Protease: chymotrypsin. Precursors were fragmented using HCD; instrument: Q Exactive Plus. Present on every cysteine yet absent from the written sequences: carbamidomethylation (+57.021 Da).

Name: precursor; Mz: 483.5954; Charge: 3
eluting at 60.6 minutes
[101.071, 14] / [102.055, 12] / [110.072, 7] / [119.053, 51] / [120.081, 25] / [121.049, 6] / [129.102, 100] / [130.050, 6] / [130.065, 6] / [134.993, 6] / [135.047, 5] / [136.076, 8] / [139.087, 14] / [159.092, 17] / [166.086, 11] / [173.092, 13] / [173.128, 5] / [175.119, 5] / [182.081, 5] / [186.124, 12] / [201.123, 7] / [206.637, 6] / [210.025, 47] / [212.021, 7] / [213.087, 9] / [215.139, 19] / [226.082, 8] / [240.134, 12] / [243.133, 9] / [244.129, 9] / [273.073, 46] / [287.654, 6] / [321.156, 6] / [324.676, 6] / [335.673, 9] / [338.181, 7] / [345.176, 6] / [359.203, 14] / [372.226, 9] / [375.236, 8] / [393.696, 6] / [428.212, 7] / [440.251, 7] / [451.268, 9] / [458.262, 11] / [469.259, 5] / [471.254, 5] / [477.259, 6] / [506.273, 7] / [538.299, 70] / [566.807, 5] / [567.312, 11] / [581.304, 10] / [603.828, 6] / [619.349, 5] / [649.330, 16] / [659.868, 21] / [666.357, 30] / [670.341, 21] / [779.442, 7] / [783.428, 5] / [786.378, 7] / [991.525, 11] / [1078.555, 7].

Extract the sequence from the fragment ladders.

The 3+ precursor ion, m/z 483.5954, has neutral mass 1447.764 Da.

y ladder, read from the C-terminal end, beginning with water plus a proton (19.018):
y1 182.081: +163.063 = Y
y2 338.181: +156.100 = R
y3 451.268: +113.087 = L/I
y4 538.299: +87.031 = S
y5 666.357: +128.058 = Q
y6 779.442: +113.085 = L/I
y8 991.525: +212.083 = a gap that may be D + P (this step gives no order)
y9 1078.555: +87.030 = S
From the final y ion to the full peptide (MH+): 370.22 = an open gap

The b series is read from the N-terminus and starts from a proton (1.007):
b2 243.133: +242.126 = a gap that may be E + L/I, or K + N (this step gives no order)
b4 458.262: +215.129 = a gap that may be K + S (this step gives no order)
b6 670.341: +212.079 = a gap that may be D + P (this step gives no order)
b7 783.428: +113.087 = L/I

Given the precursor mass, the b ion at 243.133 and the y ion at 1078.555 break bonds that are 128.09 apart: K

From these steps alone: [242.126]KS[212.079]LQSLRY. Leu and Ile weigh the same, so both are written L.

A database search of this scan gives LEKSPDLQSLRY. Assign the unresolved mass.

The gap of 242.126 is LE, calculated 242.127.
The gap of 212.079 is PD, calculated 212.080.
Its calculated mass is 1447.767 Da, and the precursor gives 1447.764.

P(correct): 99%
Peak annotations:
101.071: immonium Q
102.055: immonium E
136.076: immonium Y
182.081: y1
215.139: a2
243.133: b2
321.156: y2-NH3
324.676: y5-H2O++
335.673: b6++
338.181: y2
345.176: internal EKS
428.212: internal KSPD
440.251: b4-H2O
451.268: y3
458.262: b4
538.299: y4
603.828: y10++
649.330: y5-NH3
666.357: y5
670.341: b6
779.442: y6
783.428: b7
991.525: y8
1078.555: y9